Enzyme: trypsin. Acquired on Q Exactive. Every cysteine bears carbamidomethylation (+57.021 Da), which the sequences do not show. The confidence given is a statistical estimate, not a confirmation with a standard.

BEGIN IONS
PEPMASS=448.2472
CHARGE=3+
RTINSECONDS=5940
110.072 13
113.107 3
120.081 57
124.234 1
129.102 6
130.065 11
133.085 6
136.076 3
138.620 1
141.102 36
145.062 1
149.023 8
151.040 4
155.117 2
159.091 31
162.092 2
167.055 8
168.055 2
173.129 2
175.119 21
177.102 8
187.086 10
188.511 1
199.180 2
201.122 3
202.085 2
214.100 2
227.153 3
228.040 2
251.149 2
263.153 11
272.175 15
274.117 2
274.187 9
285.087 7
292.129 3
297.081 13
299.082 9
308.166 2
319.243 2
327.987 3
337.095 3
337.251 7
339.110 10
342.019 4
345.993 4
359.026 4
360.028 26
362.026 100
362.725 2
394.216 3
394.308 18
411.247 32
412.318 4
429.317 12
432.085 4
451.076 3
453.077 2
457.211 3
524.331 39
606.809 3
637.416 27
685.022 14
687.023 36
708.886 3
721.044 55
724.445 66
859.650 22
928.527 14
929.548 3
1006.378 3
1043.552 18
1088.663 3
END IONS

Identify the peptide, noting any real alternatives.
LWDGFSLLHVR
Estimated confidence: 99%
Other contenders: none

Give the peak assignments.
110.072 is Imm-H | 120.081 is Imm-F | 159.091 is Imm-W | 173.129 is int SL-CO | 175.119 is y1 | 201.122 is int SL | 251.149 is int LH | 272.175 is a2 | 274.117 is int GFS-H2O | 274.187 is y2 | 292.129 is int GFS | 362.725 is y6²⁺ | 394.216 is y3-NH3 | 411.247 is y3 | 524.331 is y4 | 606.809 is y10-NH3²⁺ | 637.416 is y5 | 724.445 is y6 | 928.527 is y8 | 1043.552 is y9

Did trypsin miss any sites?
Zero.

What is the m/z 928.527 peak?
m/z 928.527 = y8; the last 8 residues (GFSLLHVR), charge 1+.

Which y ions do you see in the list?
y1, y2, y3, y4, y5, y6, y8 and y9.